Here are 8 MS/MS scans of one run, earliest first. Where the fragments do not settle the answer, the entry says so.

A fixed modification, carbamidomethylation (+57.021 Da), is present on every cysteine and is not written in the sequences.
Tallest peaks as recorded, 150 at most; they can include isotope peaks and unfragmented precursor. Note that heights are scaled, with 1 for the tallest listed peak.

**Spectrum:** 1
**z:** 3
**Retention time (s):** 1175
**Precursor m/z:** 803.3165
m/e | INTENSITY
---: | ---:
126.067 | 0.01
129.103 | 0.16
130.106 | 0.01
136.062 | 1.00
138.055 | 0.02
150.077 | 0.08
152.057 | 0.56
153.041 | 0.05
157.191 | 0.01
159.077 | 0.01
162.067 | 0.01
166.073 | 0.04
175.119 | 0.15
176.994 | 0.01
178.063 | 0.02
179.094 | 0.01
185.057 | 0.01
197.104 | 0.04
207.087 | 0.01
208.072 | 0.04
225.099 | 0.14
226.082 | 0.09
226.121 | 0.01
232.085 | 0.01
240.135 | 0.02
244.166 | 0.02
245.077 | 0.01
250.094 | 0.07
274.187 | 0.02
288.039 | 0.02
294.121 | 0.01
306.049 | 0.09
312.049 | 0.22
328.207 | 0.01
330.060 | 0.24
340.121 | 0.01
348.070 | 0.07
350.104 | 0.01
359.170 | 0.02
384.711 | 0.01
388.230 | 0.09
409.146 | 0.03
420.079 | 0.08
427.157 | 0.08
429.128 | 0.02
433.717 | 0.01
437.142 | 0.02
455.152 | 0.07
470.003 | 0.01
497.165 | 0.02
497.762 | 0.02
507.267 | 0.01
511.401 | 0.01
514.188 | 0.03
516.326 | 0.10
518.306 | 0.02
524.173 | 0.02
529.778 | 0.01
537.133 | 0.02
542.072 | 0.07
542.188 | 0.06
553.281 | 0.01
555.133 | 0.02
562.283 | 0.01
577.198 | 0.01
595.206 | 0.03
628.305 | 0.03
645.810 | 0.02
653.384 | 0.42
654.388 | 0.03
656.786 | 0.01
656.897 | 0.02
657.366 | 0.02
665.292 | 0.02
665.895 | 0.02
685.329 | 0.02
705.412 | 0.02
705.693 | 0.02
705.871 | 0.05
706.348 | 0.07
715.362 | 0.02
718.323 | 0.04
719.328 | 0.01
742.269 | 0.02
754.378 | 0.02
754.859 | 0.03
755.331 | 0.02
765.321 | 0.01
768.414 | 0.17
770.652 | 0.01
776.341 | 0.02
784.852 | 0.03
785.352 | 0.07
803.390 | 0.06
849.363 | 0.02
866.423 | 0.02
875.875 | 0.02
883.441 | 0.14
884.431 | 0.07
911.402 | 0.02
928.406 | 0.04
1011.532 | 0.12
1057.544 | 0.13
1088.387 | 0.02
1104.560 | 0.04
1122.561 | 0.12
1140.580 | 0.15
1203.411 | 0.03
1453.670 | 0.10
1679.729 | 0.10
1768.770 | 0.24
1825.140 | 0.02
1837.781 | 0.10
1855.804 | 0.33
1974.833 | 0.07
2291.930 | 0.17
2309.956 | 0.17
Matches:
  DDSHSAEDS(+79.97)EDEKDDHKNVR | 0.99
Source protein: Nuclear ubiquitous casein and cyclin-dependent kinase substrate 1 (Nucks1, Q80XU3) | Residues: 71-90 | Protein's organism: Mus musculus | Order taken from the database: D1-H4, A6-E7, D8-E10
Ions assigned: y1 175.119 | y2 274.187 | y6++ 384.711 | y3 388.230 | a4 427.157 | b4-H2O 437.142 | b4 455.152 | y8-NH3++ 497.762 | a5 514.188 | y4 516.326 | b5-H2O 524.173 | b5 542.188 | y9-NH3++ 562.283 | b6-H2O 595.206 | y10++ 628.305 | y5 653.384 | y5 isotope 654.388 | b7 742.269 | y6 768.414 | precursor-H3PO4+++ 770.652 | y13-H3PO4++ 784.852 | y14-H3PO4++ 849.363 | y7-NH3 866.423 | y7 883.441 | y16-H3PO4++ 928.406 | y8 1011.532 | y9-H2O 1122.561 | y9 1140.580 | y12-H3PO4 1453.670 | y15-H3PO4 1768.770 | y16-H3PO4 1855.804

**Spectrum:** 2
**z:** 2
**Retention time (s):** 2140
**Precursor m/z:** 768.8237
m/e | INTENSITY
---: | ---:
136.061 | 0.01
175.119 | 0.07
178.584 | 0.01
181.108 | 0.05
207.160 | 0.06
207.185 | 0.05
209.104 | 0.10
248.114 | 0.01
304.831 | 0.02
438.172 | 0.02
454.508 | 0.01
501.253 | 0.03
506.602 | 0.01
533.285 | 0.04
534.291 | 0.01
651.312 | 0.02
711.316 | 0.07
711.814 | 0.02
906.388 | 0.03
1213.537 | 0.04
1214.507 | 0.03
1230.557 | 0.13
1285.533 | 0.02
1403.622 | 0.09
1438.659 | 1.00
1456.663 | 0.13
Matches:
  HAGGDS(+79.97)QRDVMQR | 0.99
Source protein: N-acetylgalactosaminyltransferase 7 (Galnt7, Q80VA0) | Residues: 98-110 | Protein's organism: Mus musculus | Order taken from the database: H1-A2, S6-D9, V10-Q12
Ions assigned: y1 175.119 | a2 181.108 | b2 209.104 | b3-H2O 248.114 | b5 438.172 | y8-H3PO4++ 501.253 | y4 533.285 | y4 isotope 534.291 | b9-H3PO4 906.388 | y9 1214.507 | y11-H3PO4 1230.557

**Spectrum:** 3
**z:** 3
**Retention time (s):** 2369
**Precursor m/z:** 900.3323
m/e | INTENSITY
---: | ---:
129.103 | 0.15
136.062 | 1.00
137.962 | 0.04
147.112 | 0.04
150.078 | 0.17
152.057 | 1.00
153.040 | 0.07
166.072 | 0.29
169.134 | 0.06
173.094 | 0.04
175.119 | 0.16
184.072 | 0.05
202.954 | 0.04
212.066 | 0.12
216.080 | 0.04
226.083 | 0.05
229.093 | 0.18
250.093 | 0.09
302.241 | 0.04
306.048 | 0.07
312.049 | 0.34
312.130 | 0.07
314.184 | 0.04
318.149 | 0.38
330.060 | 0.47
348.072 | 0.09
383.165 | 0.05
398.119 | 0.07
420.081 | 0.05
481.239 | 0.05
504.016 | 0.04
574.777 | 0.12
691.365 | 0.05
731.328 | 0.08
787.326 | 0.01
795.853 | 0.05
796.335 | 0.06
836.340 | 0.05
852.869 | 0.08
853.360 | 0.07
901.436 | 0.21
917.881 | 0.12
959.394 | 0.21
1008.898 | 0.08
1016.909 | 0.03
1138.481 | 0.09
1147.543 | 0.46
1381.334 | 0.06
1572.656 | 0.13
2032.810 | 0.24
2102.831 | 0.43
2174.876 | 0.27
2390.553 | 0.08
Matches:
  NNT(+79.97)AADTEDEES(+79.97)DGEDRGGGTSGVR | 0.40
  NNTAADT(+79.97)EDEES(+79.97)DGEDRGGGTSGVR | 0.15
  NNT(+79.97)AADT(+79.97)EDEESDGEDRGGGTSGVR | 0.15
  NNT(+79.97)AADTEDEESDGEDRGGGTS(+79.97)GVR | 0.05
The site of the modification is ambiguous.
Ions assigned, taking the likeliest candidate: y1 175.119 | b2-NH3 212.066 | b2 229.093 | b3-H3PO4 312.130 | y3-NH3 314.184 | b4-H3PO4 383.165 | y10++ 481.239 | y17-H3PO4++ 852.869 | y19++ 1016.909 | y12 1147.543 | y19 2032.810

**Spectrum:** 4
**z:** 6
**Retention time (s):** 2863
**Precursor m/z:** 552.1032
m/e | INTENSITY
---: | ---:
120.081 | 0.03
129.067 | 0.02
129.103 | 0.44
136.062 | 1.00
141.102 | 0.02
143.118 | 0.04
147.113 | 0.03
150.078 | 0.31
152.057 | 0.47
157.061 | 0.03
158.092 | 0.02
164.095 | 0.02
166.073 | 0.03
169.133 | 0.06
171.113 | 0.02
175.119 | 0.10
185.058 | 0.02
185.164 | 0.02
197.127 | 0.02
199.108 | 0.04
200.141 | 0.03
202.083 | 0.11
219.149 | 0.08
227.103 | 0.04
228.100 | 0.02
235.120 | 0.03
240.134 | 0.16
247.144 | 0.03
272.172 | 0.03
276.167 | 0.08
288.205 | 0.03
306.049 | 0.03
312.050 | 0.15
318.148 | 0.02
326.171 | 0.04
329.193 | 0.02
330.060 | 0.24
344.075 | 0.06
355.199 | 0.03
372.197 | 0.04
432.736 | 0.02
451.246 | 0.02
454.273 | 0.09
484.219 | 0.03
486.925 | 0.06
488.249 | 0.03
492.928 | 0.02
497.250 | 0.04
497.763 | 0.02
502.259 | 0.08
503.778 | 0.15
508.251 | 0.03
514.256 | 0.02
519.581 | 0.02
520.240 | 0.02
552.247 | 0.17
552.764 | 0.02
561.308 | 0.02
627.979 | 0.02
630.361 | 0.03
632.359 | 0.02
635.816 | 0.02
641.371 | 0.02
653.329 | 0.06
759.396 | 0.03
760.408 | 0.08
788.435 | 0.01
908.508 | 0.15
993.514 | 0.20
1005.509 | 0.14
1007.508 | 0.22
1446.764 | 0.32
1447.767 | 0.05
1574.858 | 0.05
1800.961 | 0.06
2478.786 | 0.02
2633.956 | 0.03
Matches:
  SNAVS(+79.97)PTRNEENGAPEKPVEKPHEKPETR | 0.85
  SNAVSPT(+79.97)RNEENGAPEKPVEKPHEKPETR | 0.05
The site of the modification is ambiguous.
Source protein: La-related protein 4 (Larp4, Q8BWW4) | Residues: 638-666 | Protein's organism: Mus musculus | Order taken from the database: S1-N2, A3-A14, P15-E16, P18-E20, P22-H23, P26-E27
Ions assigned, taking the likeliest candidate: y1-NH3 158.092 | y1 175.119 | b2-NH3 185.058 | b2 202.083 | y2 276.167 | y8-H2O++ 488.249 | y8++ 497.250 | y4 502.259 | y9++ 561.308 | y5 630.361 | y6 759.396 | y8 993.514 | y12 1446.764 | y12 isotope 1447.767 | y13 1574.858 | y15 1800.961

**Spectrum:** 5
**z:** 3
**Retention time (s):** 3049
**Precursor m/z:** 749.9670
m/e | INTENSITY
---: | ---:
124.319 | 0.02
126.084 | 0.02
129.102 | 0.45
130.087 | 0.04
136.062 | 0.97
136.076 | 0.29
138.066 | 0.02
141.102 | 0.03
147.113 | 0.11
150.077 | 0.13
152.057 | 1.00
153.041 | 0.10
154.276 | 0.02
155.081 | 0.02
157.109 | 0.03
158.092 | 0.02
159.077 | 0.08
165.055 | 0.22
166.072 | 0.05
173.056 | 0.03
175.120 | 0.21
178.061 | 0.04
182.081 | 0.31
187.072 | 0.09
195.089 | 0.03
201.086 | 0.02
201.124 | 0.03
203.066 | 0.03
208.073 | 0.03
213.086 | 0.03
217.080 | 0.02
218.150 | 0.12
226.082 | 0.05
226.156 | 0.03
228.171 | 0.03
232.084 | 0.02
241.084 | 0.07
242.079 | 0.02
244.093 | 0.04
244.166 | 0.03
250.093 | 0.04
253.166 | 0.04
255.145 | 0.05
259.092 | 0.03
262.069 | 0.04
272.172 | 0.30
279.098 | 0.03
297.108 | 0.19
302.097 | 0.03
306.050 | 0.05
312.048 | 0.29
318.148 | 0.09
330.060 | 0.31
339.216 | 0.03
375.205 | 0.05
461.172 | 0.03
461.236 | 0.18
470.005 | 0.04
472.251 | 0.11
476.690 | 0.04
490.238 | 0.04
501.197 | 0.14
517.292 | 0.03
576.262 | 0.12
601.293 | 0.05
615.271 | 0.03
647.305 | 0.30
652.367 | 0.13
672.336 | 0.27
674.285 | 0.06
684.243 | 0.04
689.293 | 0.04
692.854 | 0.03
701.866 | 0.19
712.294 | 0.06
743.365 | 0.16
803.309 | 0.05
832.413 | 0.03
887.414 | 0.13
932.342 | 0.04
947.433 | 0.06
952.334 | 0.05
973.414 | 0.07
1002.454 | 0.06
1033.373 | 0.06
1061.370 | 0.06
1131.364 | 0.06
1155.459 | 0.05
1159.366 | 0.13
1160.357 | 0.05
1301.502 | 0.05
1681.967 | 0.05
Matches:
  GHPS(+79.97)AGAEEEGGSDGSAAEAEPR | 0.55
  GHPSAGAEEEGGS(+79.97)DGSAAEAEPR | 0.35
The site of the modification is ambiguous.
Source protein: Eukaryotic translation initiation factor 3 subunit B (Eif3b, Q8JZQ9) | Residues: 108-130 | Protein's organism: Mus musculus
Ions assigned, taking the likeliest candidate: y1-H2O 157.109 | y1-NH3 158.092 | y1 175.120 | b2 195.089 | y2-NH3 255.145 | y2 272.172 | y4 472.251 | y5 601.293 | y6 672.336 | b8-H3PO4 689.293 | y7 743.365 | y9 887.414 | y10 1002.454

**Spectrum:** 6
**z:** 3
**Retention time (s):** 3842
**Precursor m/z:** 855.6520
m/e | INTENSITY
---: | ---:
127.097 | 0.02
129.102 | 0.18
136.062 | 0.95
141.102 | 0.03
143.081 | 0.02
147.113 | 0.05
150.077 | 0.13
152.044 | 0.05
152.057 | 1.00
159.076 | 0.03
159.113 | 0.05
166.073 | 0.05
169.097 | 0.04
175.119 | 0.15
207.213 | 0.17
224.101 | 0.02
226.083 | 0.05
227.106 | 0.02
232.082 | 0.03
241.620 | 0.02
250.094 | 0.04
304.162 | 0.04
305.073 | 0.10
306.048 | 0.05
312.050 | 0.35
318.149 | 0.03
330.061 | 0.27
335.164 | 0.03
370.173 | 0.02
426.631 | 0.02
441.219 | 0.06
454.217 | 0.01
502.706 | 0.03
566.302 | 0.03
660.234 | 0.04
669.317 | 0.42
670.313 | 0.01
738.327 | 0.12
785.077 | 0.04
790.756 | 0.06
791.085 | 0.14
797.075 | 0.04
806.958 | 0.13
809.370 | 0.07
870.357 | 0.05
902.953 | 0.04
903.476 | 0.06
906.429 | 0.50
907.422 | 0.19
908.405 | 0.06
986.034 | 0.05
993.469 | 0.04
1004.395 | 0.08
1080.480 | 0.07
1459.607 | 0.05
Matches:
  VSTGDTS(+79.97)PCGTEDSSPAS(+79.97)PMHER | 0.45
  VS(+79.97)TGDTSPCGTEDSSPAS(+79.97)PMHER | 0.30
  VSTGDT(+79.97)SPCGTEDSSPAS(+79.97)PMHER | 0.10
  VST(+79.97)GDTSPCGTEDSSPAS(+79.97)PMHER | 0.05
The site of the modification is ambiguous.
Ions assigned, taking the likeliest candidate: a2 159.113 | b2-H2O 169.097 | y1 175.119 | y2 304.162 | y5++ 335.164 | y3 441.219 | y8++ 502.706 | int PCGTED 660.234 | y5 669.317 | y6-H3PO4 738.327 | y7-H3PO4 809.370 | y16-H3PO4++ 870.357 | y8-H3PO4 906.429 | y9-H3PO4 993.469 | y8 1004.395 | y10-H3PO4 1080.480

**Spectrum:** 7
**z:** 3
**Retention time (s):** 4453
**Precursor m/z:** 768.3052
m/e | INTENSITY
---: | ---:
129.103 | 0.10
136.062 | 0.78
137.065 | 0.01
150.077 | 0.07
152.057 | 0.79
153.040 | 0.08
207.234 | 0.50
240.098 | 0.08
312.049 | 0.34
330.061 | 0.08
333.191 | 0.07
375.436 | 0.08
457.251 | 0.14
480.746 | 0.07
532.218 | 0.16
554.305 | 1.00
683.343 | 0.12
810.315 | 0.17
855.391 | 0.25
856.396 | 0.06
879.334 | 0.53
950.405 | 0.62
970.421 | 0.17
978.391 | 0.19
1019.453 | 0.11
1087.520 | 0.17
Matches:
  MREDYDS(+79.97)VEQDGDEPGPQR | 0.99
Source protein: RNA-binding protein 8A (Rbm8a, Q9CWZ3) | Residues: 50-68 | Protein's organism: Mus musculus | Order taken from the database: M1-D4, Y5-D6, S7-Q10, G12-D13, G16-R19
Ions assigned: b2-NH3++ 136.062 | y4 457.251 | b4 532.218 | y5 554.305 | y6 683.343 | b6 810.315 | y8 855.391 | y8 isotope 856.396 | b7-H3PO4 879.334 | y9 970.421 | b8-H3PO4 978.391

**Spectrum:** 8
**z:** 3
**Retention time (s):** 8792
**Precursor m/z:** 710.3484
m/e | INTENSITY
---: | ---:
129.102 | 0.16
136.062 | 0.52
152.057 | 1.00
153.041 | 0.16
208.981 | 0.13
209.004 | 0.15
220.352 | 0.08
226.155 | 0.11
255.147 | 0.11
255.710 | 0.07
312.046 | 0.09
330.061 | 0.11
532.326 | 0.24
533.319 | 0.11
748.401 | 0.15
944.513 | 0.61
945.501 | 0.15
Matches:
  AQMS(+79.97)PHDIPKPVTDFLPR | 0.60
Ions assigned: y2-NH3 255.147 | y4 532.326 | y6 748.401 | y8 944.513

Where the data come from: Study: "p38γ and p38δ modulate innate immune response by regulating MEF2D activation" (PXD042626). Organism of origin: Mus musculus. Proteins were digested with trypsin. Instrument of acquisition: Q Exactive HF.